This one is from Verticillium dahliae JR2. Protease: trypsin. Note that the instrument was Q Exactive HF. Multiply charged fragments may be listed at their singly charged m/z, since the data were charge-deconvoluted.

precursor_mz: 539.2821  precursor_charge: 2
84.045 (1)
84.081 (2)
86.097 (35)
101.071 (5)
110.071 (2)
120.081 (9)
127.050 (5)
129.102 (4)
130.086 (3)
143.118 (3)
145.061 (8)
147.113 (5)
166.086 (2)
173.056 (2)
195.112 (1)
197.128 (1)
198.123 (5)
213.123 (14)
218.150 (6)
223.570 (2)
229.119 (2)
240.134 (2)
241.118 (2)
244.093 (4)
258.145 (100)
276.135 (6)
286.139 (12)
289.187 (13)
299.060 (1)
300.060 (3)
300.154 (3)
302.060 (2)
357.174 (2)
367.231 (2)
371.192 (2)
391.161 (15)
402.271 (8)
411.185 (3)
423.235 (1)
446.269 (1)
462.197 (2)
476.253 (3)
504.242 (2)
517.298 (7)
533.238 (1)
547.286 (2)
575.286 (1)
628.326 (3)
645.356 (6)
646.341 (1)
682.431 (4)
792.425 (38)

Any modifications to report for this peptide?
Yes. On the peptide: carbamidomethylation on the N-terminus.

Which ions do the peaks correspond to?
imm. Q-NH3	84.045
imm. K-NH3	84.081
imm. L/I	86.097
imm. Q	101.071
imm. F	120.081
y1-H2O	129.102
y1-NH3	130.086
a1	145.061
y1	147.113
b1	173.056
y2	218.150
internal DI	229.119
internal QD	244.093
a2	258.145
internal FQ	276.135
b2	286.139
y3	289.187
internal DIA	300.154
internal QDI	357.174
internal DIAA	371.192
internal FQD	391.161
y4	402.271
internal IFQD	504.242
y5	517.298
y6-NH3	628.326
y6	645.356
y7	792.425

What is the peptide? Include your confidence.
(+57.02)-DIFQDIAAK, 0.85

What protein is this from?
6-phosphogluconate dehydrogenase, decarboxylating (VDGE_04413, A0A444S3I9), residues 185 to 193; the same sequence is also encoded elsewhere (other genes: 1).